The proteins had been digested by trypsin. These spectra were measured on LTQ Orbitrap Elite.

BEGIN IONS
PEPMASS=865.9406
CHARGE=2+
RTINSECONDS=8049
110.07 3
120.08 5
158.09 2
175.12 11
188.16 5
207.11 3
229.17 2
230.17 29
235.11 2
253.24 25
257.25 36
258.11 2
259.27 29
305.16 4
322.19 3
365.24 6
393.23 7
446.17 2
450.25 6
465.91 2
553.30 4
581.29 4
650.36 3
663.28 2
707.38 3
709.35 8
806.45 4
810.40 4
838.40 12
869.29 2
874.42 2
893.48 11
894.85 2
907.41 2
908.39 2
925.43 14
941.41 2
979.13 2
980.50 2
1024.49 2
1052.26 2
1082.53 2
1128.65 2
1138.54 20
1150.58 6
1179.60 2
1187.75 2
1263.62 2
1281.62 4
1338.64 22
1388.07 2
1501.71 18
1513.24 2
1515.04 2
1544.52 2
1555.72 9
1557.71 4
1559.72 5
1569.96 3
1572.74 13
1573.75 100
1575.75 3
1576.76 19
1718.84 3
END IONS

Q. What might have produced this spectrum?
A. [TMT6plex]-YGMQESVGGIASFR - firm, 99%

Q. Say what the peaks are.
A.
intact tag: 230.17
y13: 1338.64
b9: 1138.54
b6: 925.43
b5: 838.40
y1: 175.12
y9: 893.48
b4: 709.35
b1: 393.23
b2: 450.25
y11: 1150.58
a1: 365.24
imm. F: 120.08
b3: 581.29
y12: 1281.62
y8: 806.45
a3: 553.30
a5: 810.40
y2-17: 305.16
y7: 707.38
y6: 650.36
y2: 322.19
y12-18: 1263.62
b7: 1024.49
b6-17: 908.39
y1-17: 158.09
b6-18: 907.41
internal GMQE: 446.17

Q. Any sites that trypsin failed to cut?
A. Count: 0.

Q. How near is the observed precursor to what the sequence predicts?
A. Taking 865.9403 as the calculated m/z, the error equals +0.3 ppm.

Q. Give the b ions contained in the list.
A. b1, b2, b3, b4, b5, b6, b7 and b9.